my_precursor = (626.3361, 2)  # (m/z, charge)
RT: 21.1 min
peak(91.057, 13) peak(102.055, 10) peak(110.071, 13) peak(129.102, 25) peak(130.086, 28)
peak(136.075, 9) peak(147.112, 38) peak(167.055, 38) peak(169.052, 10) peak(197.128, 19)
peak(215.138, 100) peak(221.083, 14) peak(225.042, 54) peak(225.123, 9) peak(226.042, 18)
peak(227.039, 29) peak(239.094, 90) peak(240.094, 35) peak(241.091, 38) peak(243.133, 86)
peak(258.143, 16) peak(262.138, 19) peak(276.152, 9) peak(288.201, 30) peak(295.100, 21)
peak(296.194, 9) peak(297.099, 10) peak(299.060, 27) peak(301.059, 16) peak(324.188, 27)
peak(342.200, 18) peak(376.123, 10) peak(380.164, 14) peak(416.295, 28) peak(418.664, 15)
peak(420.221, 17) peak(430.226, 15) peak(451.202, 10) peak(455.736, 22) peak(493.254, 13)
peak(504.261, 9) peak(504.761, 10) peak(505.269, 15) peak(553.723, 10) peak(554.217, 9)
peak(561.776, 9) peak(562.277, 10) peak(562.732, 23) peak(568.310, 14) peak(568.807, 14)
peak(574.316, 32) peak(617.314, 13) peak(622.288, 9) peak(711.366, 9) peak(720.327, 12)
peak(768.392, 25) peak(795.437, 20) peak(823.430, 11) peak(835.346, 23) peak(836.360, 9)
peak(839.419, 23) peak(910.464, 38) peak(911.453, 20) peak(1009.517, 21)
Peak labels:
147.112	y1
276.152	y2
574.316	y6
711.366	y7
768.392	y8
839.419	y9
420.221	y9^2
910.464	y10
455.736	y10^2
1009.517	y11
505.269	y11^2
243.133	b2
342.200	b3
129.102	y1-H2O
130.086	y1-NH3
258.143	y2-H2O
225.123	b2-H2O
324.188	b3-H2O
102.055	a1
215.138	a2
110.071	immonium H
Potential peptides:
#1 ELVAAGHGGALEK - 0.99
PTMs: none
Precursor mass error: -3.4 ppm
From protein: Cytidylate kinase (cmk, A0A0K2G758)
Residues: 160-172
Organism: Nitrospira moscoviensis
Residues the ladder does not order: E1-L2, G8-L11

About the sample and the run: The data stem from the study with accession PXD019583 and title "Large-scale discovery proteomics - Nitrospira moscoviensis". The sample analysed here came from Nitrospira moscoviensis. The sample: run type: fraction series; strain: M-1; genome: NZ_CP011801.1; material: cells; medium: NOB mineral salts medium with nitrite; setting: membrane bioreactor, steady state; extract: soluble protein fraction, high pH reversed-phase fractionated; fraction: high pH fraction 2. The proteins had been digested by trypsin. For these measurements the instrument was Q Exactive.